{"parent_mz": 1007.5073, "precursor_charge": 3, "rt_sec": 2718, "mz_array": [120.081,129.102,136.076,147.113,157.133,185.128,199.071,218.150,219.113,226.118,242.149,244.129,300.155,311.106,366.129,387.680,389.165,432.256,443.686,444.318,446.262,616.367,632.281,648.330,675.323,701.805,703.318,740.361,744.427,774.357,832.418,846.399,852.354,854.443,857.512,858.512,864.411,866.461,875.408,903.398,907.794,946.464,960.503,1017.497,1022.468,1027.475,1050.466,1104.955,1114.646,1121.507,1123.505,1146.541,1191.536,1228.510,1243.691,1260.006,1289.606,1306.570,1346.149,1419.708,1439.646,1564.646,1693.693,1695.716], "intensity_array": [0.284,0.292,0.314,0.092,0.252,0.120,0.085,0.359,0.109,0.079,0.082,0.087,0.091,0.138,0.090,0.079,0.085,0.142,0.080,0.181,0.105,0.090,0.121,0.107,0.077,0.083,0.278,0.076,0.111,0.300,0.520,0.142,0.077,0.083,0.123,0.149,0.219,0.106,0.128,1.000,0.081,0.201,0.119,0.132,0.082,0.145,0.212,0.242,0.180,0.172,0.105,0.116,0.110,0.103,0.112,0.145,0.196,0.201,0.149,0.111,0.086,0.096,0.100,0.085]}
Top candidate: ALDSYDKAYYVGTDSKESGIIQGDLIAK 90%
Modifications: none; Chemical formula: C134H210N32O47; Mass error: -0.8 ppm; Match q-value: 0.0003; Order not shown by the fragments: A1-L2, S4-A8, Y10-V11, G12-K16, S18-I20, G23-D24
Assignments:
y1-H2O	129.102
imm. Y	136.076
y1	147.113
a2	157.133
b2	185.128
y2	218.150
b3	300.155
int DSY	366.129
y4	444.318
y6	616.367
y7	744.427
b8-H2O	846.399
y8	857.512
b8	864.411
y17(2+)	866.461
y25(3+)	907.794
b9	1027.475
y11	1114.646
y12	1243.691
b11	1289.606

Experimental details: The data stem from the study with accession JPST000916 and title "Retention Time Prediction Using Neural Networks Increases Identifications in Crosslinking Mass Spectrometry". Organism of origin: Escherichia coli. For digestion, trypsin was used. Acquired on Q Exactive.